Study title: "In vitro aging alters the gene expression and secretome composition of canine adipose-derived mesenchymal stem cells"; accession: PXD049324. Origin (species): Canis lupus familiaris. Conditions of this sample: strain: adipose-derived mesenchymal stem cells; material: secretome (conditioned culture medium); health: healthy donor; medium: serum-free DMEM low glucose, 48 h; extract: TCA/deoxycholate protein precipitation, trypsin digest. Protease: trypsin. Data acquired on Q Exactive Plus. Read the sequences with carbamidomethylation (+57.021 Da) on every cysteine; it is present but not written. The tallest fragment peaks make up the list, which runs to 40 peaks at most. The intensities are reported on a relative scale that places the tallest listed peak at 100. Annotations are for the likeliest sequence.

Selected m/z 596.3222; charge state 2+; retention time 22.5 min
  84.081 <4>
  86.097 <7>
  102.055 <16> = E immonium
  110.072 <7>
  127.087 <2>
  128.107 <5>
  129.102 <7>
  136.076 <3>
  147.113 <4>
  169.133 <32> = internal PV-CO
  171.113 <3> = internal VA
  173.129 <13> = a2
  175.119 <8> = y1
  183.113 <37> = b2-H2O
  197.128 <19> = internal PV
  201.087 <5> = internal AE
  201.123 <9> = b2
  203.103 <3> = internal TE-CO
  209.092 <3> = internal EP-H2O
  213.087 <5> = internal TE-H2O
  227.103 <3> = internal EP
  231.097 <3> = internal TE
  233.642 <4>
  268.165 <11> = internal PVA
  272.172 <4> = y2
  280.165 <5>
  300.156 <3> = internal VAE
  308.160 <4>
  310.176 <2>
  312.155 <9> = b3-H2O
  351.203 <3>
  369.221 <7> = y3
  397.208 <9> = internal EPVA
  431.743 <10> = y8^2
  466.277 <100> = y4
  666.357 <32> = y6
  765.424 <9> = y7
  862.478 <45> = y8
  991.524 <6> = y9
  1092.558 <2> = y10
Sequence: VTEPVAEPPPR
Certainty: 99%
Modifications: none
Monoisotopic mass: 1190.6295 Da
Error: +0.3 ppm
Matched intensity: 87%
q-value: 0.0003
Protein match: Matrix remodeling-associated protein 8 (MXRA8, A0A8P0NKC9)
Location: 292-302
Measured neutral mass: 1190.630 Da
Order not shown by the fragments: A6-E7